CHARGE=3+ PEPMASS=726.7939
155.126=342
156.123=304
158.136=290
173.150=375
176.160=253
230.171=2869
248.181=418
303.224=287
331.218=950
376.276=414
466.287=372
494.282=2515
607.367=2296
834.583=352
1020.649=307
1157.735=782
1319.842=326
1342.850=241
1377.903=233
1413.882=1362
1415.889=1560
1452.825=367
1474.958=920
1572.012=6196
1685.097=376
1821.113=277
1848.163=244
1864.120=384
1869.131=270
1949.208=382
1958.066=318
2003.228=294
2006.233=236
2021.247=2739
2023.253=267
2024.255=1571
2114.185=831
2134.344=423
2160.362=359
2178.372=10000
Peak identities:
tag ion 230.171
a1 303.224
b1 331.218
y1 376.276
a2 466.287
b2 494.282
b3 607.367
y3 834.583
y5 1020.649
y6 1377.903
y7 1474.958
y8 1572.012
y9 1685.097
y10 1848.163
precursor 2178.372
Possible identities: {"(tmt)-TYIPPK(tmt)GETK(tmt)K(tmt)": 0.99}
Share of listed intensity explained: 65% | Neutral mass: 2177.360 Da

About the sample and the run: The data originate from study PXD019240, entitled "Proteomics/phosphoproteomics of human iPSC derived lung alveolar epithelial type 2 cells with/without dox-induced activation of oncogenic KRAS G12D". The specimen is from Homo sapiens. Experimental condition: strain: iPSC line with NKX2-1 GFP and SFTPC tdTomato reporters; material: iPSC-derived alveolar epithelial type 2 cells; genotype: doxycycline-inducible KRAS G12D in AAVS1; extract: whole proteome; tmt mix: doxycycline vs vehicle. The protease used was trypsin. Instrument | Q Exactive HF-X. Processing: isotope clusters collapsed and converted to charge 1; other peaks left as measured.